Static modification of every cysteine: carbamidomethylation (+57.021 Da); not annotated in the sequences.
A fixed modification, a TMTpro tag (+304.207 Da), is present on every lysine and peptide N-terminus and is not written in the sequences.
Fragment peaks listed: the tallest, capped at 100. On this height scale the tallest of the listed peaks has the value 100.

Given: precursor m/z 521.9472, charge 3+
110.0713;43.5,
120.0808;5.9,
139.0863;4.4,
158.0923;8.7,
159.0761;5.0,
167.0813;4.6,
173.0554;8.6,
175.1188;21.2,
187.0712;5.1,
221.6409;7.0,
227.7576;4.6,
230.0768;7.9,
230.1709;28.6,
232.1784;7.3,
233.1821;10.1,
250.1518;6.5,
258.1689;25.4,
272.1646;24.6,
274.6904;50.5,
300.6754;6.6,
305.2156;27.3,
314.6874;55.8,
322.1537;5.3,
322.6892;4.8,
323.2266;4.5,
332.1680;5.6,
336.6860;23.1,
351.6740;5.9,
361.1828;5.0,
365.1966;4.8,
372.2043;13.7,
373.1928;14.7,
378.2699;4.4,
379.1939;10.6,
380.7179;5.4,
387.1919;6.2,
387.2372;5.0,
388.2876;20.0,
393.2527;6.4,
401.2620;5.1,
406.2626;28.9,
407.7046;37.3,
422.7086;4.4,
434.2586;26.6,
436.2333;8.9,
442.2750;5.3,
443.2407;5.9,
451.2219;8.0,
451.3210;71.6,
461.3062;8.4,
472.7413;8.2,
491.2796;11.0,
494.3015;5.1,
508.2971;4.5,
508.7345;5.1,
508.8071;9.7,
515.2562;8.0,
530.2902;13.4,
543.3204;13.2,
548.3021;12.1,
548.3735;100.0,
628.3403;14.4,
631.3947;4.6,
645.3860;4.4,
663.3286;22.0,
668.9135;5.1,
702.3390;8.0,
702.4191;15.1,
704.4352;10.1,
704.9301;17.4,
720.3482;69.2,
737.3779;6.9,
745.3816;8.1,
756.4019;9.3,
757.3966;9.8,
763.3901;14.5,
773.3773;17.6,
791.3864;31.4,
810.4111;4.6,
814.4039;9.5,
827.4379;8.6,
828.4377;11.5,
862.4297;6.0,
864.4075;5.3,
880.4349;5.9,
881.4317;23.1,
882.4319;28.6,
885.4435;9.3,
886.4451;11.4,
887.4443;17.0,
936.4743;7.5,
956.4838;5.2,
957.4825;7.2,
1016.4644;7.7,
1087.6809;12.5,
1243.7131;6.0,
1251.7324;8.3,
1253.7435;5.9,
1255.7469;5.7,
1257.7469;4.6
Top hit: EGGDGAAGD[Dehydrated]PK (fairly confident)
Modified residues: dehydration on D9
Elemental formula: C54[13C]14H108N14[15N]4O23
Calculated mass: 1562.8186 Da
Mass error: +0.8 ppm
Share of listed intensity explained: 43%
Bond coverage: 10 of 10
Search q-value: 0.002
Taxon: Homo sapiens
Measured neutral mass: 1562.820 Da
Marked peaks: 230.0768 is internal GGD, 274.6904 is y2++, 305.2156 is intact tag, 314.6874 is y3-NH3++, 406.2626 is a1, 434.2586 is b1, 451.3210 is y1, 491.2796 is b2, 530.2902 is b3-H2O, 548.3021 is b3, 548.3735 is y2, 645.3860 is y3, 663.3286 is b4, 702.3390 is b5-H2O, 702.4191 is y4, 720.3482 is b5, 763.3901 is a6, 773.3773 is b6-H2O, 791.3864 is b6, 862.4297 is b7, 1016.4644 is b9

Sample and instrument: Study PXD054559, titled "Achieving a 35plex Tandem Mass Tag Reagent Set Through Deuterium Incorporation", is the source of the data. Sample origin: Homo sapiens. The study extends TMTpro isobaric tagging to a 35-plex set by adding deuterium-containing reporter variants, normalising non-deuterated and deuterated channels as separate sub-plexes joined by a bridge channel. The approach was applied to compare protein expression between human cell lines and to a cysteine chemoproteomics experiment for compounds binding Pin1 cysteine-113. Sample conditions: material: cells. The protein sample was treated with trypsin for digestion. Method used for fragmentation: HCD.